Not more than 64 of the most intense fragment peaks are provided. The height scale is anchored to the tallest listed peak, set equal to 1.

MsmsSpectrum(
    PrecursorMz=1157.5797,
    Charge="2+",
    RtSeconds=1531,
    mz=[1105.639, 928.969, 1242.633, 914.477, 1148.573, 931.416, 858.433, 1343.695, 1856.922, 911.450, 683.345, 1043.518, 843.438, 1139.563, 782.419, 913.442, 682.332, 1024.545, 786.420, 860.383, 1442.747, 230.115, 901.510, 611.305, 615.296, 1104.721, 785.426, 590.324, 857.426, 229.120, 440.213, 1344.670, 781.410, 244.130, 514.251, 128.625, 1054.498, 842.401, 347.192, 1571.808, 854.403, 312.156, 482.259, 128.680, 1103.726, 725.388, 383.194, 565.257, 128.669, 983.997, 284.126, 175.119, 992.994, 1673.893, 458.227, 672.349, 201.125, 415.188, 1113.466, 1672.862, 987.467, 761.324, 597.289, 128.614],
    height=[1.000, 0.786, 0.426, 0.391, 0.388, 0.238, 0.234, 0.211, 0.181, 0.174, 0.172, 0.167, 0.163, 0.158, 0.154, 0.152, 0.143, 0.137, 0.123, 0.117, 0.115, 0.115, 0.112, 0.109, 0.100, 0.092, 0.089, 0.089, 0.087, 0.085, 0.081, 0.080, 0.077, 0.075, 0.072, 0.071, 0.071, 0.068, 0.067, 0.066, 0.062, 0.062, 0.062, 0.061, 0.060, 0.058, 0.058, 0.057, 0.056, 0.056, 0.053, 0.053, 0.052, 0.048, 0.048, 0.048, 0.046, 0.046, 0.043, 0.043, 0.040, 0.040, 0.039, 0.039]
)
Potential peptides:
  EVTQPSTEVTPEDVQKELER - 99%
Modified residues: none
Chemical formula: C97H160N26O39
Explained intensity: 40%
Cleavages seen: 10 of 19
Peptide ends: one end was not made by the enzyme
Assigned peaks: 175.12 (y1+), 201.13 (a2+), 229.12 (b2+), 312.16 (b3-H2O+), 440.21 (b4-H2O+), 458.23 (b4+), 514.25 (int PSTEV), 615.30 (int PSTEVT), 672.35 (y11++), 785.43 (y6-NH3+), 854.40 (b8-H2O+), 901.51 (y7+), 928.97 (y16++), 984.00 (y17-H2O++), 992.99 (y17++), 1043.52 (y18++), 1054.50 (b10-H2O+), 1148.57 (parent-H2O++), 1242.63 (y10+), 1343.70 (y11+), 1442.75 (y12+), 1571.81 (y13+), 1672.86 (y14+), 1856.92 (y16+)

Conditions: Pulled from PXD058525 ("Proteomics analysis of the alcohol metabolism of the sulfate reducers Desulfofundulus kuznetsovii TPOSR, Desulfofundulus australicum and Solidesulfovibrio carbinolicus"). Conditions of this sample: organism: Desulfofundulus kuznetsovii; strain: TPOSR; material: cells; genotype: wild type; treatment: electron donor: butanol; dose: 5 mM; medium: sulfate basal medium with cobalt and vitamin B12; time: mid-exponential phase; setting: 55 °C. Digestion was done with trypsin. Note that the data were acquired on Orbitrap Exploris 480 with HCD fragmentation.